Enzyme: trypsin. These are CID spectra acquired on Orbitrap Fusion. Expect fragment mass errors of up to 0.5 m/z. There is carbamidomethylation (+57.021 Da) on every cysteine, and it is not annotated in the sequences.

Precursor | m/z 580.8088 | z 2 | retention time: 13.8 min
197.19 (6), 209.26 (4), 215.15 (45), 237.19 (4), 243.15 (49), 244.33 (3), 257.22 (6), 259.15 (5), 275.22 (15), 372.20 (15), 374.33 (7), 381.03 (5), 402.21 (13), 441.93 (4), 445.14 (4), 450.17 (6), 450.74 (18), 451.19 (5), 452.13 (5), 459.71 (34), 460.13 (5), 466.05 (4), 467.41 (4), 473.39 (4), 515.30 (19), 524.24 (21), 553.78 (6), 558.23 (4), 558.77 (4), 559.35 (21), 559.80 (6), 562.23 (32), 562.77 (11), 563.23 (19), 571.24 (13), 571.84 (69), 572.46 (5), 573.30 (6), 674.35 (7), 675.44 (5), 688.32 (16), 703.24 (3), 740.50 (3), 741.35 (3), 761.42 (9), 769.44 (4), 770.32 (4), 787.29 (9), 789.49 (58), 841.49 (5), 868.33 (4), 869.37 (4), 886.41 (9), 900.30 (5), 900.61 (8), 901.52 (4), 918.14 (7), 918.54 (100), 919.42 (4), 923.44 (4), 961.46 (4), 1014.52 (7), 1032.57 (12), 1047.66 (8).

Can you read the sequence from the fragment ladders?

Precursor at m/z 580.8088 and 2+, hence neutral mass 1159.603 Da.

y ions read from the C-terminal end; the starting point is water plus a proton (19.018):
y2 275.22: +256.20 = possibly K/Q + K/Q
y3 374.33: +99.11 = V
y5 559.35: +185.02 = a gap consistent with A + N, or G + K/Q
y6 688.32: +128.97 = E
y7 789.49: +101.17 = T
y8 918.54: +129.05 = E
y9 1047.66: +129.12 = E
From the last y ion to the intact peptide (MH+): 112.95 = L/I

Reading from the N-terminal end, the b series starts at a proton (1.007):
b2 243.15: +242.14 = a gap consistent with E + L/I, or K/Q + N
b3 372.20: +129.05 = E
b ion 787.29: +415.09 = an unread stretch
b ion 886.41: +99.12 = V
b ion 1014.52: +128.11 = K/Q
Delta (MH+ - H2O - last b): 128.08 = K/Q

Reading, N- to C-terminus: LEETE<185.02>V(K/Q)(K/Q) (unresolved stretches are given as masses). I and L are not distinguished.

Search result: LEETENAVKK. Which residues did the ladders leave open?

NA weighs 185.080, for the gap of 185.02.
Its calculated mass is 1159.608 Da, and the precursor gives 1159.603.

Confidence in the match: 99%
Fragment matches: 275.22 [y2], 374.33 [y3], 559.35 [y5], 688.32 [y6], 789.49 [y7], 918.54 [y8], 459.71 [y8++], 1047.66 [y9], 524.24 [y9++], 243.15 [b2], 372.20 [b3], 787.29 [b7], 886.41 [b8], 1014.52 [b9], 257.22 [y2-H2O], 450.74 [y8-H2O++], 515.30 [y9-H2O++], 769.44 [b7-H2O], 868.33 [b8-H2O], 215.15 [a2], 571.84 [parent-H2O++], 919.42 [y8 isotope]